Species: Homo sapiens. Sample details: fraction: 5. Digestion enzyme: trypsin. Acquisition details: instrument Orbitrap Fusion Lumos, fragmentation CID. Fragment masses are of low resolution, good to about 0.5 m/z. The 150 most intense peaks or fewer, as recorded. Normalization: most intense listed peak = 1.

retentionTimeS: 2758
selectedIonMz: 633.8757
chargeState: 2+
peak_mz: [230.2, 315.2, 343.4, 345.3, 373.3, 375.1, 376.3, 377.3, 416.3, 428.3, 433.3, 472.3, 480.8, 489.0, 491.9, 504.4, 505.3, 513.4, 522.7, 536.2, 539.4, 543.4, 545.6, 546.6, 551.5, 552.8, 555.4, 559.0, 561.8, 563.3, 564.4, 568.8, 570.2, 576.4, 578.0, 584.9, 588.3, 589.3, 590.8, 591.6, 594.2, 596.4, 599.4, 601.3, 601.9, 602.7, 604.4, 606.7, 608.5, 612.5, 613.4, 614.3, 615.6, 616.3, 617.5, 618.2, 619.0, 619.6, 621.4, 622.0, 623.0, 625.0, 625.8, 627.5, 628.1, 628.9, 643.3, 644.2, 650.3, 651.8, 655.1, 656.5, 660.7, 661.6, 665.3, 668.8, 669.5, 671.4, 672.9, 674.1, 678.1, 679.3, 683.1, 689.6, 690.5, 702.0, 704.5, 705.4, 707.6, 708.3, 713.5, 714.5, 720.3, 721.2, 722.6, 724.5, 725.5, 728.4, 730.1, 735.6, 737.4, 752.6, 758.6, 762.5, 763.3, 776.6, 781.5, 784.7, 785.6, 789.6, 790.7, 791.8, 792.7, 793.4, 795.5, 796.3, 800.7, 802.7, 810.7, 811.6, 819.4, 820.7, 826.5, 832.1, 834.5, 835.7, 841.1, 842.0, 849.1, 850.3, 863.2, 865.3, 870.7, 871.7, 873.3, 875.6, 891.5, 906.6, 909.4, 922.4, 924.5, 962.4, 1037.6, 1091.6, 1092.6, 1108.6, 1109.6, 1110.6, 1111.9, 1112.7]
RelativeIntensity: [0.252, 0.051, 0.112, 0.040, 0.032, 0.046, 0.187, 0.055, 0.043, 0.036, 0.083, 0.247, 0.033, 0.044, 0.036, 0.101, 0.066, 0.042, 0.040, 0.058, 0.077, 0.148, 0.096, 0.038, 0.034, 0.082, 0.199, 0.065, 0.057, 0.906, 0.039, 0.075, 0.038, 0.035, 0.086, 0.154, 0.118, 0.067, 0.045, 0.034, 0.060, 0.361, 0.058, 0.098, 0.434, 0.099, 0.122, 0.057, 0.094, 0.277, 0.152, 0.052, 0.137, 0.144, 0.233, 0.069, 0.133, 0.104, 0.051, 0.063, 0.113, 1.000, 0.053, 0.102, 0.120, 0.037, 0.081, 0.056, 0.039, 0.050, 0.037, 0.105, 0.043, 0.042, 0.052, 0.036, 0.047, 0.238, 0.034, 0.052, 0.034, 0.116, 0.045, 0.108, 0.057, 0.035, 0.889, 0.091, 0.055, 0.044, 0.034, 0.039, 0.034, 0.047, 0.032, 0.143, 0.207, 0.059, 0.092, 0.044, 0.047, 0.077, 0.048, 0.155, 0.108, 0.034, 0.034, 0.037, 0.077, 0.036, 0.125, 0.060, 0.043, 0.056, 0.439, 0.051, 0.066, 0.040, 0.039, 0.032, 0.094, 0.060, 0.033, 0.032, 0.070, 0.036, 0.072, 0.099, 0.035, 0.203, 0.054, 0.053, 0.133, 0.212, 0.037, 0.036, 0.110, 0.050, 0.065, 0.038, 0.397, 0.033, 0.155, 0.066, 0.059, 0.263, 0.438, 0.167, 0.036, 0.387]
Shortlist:
1) (tmt)-LEAQGYK(tmt) [98%]
PTMs: a TMT 6/10/11-plex tag on the N-terminus and a TMT 6/10/11-plex tag on K7
Molecular formula: C52[13C]8H97N11[15N]2O16
Calculated mass: 1265.7385 Da
Precursor mass error: -1.3 ppm
Share of listed intensity explained: 22%
Backbone bonds with an ion: 6 of 6
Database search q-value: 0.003
Residues the ladder does not order: none
Ions assigned:
m/z 343.4: b1
m/z 376.3: y1
m/z 377.3: y1 iso1
m/z 472.3: b2
m/z 539.4: y2
m/z 543.4: b3
m/z 596.4: y3
m/z 625.0: parent-18(2+)
m/z 671.4: b4
m/z 724.5: y4
m/z 728.4: b5
m/z 795.5: y5
m/z 891.5: b6
m/z 924.5: y6